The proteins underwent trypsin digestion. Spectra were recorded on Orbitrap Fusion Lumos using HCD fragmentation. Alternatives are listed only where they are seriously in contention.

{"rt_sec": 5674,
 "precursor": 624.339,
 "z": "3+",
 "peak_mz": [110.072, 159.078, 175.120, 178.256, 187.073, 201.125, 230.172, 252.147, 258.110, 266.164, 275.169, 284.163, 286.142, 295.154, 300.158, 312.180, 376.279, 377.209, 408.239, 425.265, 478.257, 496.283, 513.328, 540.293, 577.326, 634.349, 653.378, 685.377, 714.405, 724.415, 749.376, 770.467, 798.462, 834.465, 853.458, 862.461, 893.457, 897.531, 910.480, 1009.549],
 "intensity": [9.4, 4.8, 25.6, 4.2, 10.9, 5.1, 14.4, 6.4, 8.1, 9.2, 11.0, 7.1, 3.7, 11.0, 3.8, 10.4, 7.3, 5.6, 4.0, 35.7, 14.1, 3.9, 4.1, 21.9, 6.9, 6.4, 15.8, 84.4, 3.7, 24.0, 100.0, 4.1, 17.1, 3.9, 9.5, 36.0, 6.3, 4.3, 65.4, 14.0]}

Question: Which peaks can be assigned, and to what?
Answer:
110.07  Imm-H
159.08  GE-CO internal
175.12  y1
187.07  GE internal
201.13  TV internal
230.17  whole tag
258.11  GEA internal
286.14  GDI internal
295.15  y2-NH3
300.16  AID internal
312.18  y2
377.21  b1
408.24  y3-NH3
425.27  y3
478.26  b2
513.33  b3-CH4SO
540.29  y4
577.33  b3
634.35  b4
653.38  y5
685.38  b5-CH4SO
724.42  y6
749.38  b5
798.46  b6-CH4SO
834.47  a6
853.46  y7
862.46  b6
893.46  y8-NH3
897.53  b7-CH4SO
910.48  y8
1009.55  y9

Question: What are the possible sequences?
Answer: (+229.16)-M(+15.99)TVGDIVGEAIDIHR (99%)